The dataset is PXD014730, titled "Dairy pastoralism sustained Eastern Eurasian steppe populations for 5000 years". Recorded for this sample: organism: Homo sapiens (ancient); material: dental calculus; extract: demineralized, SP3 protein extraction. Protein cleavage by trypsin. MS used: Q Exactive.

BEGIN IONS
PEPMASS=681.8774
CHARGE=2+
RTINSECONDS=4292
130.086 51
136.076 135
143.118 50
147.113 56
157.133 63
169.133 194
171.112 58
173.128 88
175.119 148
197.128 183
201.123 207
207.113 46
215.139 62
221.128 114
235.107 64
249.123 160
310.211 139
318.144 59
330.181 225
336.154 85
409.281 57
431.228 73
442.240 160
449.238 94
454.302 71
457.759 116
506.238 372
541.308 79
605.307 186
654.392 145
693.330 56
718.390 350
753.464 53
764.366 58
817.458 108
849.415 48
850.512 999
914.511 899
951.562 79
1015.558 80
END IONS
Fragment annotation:
mz,ion
850.512,y8-CH4SO
914.511,y8
506.238,y4
718.390,y6
330.181,b3-H2O
201.123,b2
169.133,int PV-CO
605.307,y5
197.128,int PV
442.240,y4-CH4SO
249.123,int FT
175.119,y1
654.392,y6-CH4SO
310.211,int PVL
457.759,y8^2
221.128,int FT-CO
817.458,y7
449.238,b4
173.128,a2
336.154,int SFT
1015.558,y9
951.562,y9-CH4SO
541.308,y5-CH4SO
431.228,b4-H2O
235.107,int SF
318.144,int SFT-H2O
409.281,int PVLV
753.464,y7-CH4SO
207.113,int SF-CO
Match: LSFTPVLVPM[Oxidation]SR, probability 99%
Molecular formula: C62H103N15O17S; Bond coverage: 8 of 11; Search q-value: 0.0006; Measured neutral mass: 1361.740 Da